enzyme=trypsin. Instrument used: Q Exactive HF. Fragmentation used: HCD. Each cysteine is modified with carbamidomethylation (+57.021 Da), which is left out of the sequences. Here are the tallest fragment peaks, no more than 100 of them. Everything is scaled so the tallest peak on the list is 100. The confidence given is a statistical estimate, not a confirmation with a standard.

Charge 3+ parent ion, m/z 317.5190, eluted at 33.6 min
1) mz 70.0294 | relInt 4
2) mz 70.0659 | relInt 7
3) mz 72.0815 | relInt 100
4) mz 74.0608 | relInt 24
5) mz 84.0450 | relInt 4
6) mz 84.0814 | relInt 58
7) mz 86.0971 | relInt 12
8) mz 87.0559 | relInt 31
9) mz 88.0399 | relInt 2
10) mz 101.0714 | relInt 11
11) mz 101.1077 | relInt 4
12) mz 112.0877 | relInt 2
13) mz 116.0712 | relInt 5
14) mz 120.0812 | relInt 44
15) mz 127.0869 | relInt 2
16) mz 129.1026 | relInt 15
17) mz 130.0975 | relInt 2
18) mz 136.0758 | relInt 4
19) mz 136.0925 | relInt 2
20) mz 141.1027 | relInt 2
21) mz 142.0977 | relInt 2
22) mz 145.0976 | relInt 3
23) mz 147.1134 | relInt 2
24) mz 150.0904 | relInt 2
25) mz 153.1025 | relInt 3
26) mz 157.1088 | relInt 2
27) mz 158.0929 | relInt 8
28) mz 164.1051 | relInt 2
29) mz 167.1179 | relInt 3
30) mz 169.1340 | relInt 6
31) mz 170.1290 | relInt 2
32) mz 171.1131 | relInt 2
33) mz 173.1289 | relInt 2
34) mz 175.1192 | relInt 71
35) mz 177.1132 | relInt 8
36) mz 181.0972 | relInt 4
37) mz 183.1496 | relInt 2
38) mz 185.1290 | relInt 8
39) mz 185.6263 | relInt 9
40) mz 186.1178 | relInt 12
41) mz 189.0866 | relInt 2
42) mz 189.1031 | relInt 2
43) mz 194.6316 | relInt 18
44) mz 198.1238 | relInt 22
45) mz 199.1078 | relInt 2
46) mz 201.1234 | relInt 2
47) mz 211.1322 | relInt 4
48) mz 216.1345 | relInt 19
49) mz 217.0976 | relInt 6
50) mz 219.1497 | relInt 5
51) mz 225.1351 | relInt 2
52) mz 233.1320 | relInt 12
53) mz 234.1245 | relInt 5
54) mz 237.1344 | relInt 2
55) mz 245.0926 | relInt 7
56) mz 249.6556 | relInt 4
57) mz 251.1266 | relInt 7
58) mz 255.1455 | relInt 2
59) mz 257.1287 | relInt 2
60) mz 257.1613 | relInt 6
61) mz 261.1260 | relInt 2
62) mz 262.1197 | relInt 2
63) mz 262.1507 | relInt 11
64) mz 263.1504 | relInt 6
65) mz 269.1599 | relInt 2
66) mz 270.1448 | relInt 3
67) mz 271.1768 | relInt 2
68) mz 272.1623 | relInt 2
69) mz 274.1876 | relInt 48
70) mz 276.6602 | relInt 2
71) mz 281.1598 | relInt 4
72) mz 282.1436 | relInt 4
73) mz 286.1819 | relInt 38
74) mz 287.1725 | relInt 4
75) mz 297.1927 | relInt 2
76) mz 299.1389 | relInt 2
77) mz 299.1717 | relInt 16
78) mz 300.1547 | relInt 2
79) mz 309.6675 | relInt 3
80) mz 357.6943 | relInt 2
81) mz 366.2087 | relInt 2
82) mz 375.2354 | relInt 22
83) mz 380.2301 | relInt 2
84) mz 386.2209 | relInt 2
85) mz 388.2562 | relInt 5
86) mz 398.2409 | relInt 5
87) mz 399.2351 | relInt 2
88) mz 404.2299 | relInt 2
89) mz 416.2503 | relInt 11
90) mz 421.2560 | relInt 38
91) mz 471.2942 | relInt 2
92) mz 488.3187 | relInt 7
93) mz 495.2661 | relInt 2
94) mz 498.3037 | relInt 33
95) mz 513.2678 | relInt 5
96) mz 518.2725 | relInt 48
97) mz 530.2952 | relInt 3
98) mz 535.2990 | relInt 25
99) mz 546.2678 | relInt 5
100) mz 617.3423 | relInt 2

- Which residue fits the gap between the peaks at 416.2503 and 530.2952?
  Delta = 114.0449; match: asparagine (N) (residue mass 114.0429).

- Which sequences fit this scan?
  KSTVNFVR (0.99)

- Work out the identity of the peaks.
  175.1192 → y1
274.1876 → y2
421.2560 → y3
211.1322 → y3^2
535.2990 → y4
216.1345 → b2
416.2503 → b4
530.2952 → b5
157.1088 → y1-18
158.0929 → y1-17
257.1613 → y2-17
404.2299 → y3-17
518.2725 → y4-17
617.3423 → y5-17
198.1238 → b2-18
199.1078 → b2-17
299.1717 → b3-18
300.1547 → b3-17
150.0904 → b3-18^2
398.2409 → b4-18
513.2678 → b5-17
101.1077 → a1
388.2562 → a4
173.1289 → int. TV-28
189.0866 → int. ST
201.1234 → int. TV
234.1245 → int. NF-28
262.1197 → int. NF
72.0815 → V immonium
74.0608 → T immonium
84.0814 → K-17 immonium
87.0559 → N immonium
112.0877 → R-17 immonium
120.0812 → F immonium

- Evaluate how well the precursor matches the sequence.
  The expected m/z is 317.5188, making the error +0.7 ppm.

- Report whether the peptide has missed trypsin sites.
  1 in total, after K1.